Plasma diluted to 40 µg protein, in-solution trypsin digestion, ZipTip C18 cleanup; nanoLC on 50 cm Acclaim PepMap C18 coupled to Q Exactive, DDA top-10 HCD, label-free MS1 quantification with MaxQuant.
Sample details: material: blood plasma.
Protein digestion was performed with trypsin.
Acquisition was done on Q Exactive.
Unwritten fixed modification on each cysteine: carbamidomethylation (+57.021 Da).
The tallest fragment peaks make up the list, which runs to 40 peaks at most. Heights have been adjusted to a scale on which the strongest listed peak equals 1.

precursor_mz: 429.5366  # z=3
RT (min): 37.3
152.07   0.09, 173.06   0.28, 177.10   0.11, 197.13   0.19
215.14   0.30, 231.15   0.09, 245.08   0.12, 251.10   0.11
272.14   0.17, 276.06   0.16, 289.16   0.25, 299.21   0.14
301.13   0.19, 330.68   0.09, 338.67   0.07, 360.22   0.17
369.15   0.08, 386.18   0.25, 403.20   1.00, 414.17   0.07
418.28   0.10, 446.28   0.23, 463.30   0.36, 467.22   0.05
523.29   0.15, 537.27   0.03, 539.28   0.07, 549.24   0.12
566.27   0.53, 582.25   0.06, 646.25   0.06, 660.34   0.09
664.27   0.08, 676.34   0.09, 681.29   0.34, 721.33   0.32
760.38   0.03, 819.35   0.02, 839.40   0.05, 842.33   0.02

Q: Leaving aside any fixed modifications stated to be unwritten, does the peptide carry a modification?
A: Negative.

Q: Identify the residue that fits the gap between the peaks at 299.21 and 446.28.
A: Spacing 147.07 -> phenylalanine (F), residue mass 147.07.

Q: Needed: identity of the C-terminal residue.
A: Arginine (R)

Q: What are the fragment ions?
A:
289.16  y2 +NR
403.20  y3 +N
566.27  y4 +Y
681.29  y5 +D
299.21  b3 +KLG
446.28  b4 +F
721.33  b6 +CD
272.14  y2-17
386.18  y3-17
549.24  y4-17
664.27  y5-17
418.28  a4
276.06  internal-CD

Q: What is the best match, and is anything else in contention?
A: KLGFCDYNNR (very high)

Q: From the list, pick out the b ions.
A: b3, b4 and b6.